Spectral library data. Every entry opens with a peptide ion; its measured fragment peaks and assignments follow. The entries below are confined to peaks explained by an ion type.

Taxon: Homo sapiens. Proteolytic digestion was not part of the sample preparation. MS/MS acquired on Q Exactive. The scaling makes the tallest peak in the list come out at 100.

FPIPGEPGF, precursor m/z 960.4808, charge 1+
223.11 3 y2
245.13 5 b2
284.12 9 int. PGE
320.16 19 y3
358.21 4 b3
431.20 6 y4-H2O
585.27 3 y6-H2O
603.28 100 y6
613.33 6 a6
641.33 33 b6
716.36 4 y7
813.41 5 y8
942.46 6 p-H2O
Estimated confidence: very strong, 99%

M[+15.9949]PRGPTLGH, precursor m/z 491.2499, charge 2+
156.08 44 y1
195.09 4 y2-H2O
213.10 24 y2
326.18 3 y3
581.30 3 y6
592.32 2 b6-CH4SO
628.32 1 a6
638.30 1 b6-H2O
656.32 8 b6
705.40 7 b7-CH4SO
737.40 2 y7
741.41 14 a7
762.42 31 b8-CH4SO
769.40 20 b7
798.43 7 a8
808.42 2 b8-H2O
809.40 1 b8-NH3
826.42 61 b8
834.45 4 y8
981.49 100 p
Estimated confidence: very strong, 99%